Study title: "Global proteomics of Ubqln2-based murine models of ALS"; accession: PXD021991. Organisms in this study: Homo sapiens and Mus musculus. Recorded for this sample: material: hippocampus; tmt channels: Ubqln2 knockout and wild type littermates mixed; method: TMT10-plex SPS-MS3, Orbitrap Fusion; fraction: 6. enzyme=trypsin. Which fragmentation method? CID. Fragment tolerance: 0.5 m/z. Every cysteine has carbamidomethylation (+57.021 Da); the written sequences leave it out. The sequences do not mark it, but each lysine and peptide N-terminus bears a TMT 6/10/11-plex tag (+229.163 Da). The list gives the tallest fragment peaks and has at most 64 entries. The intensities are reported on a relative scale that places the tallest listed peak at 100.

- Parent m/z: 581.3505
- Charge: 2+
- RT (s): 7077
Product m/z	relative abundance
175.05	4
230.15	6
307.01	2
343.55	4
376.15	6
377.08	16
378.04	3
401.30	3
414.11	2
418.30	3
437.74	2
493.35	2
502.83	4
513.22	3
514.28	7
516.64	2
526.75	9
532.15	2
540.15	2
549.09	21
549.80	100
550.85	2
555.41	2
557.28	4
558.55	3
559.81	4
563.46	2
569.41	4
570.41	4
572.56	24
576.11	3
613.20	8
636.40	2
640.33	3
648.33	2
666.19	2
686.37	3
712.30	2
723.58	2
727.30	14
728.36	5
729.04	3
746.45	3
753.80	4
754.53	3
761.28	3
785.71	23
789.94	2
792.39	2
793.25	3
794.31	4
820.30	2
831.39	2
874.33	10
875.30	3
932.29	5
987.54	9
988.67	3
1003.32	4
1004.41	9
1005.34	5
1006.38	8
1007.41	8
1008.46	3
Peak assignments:
y1: 175.05
y4: 549.09
y5: 648.33
y6: 761.28
b2: 401.30
b3: 514.28
b4: 613.20
b5: 727.30
b6: 874.33
b7: 987.54
prec-18^2+: 572.56
b5 isotope: 728.36
b7 isotope: 988.67
Proposed peptides:
  GNLVNFLR [99%]
PTMs: only the fixed ones; Formula: C50[13C]4H89N14[15N]O13; Calculated mass: 1160.6869 Da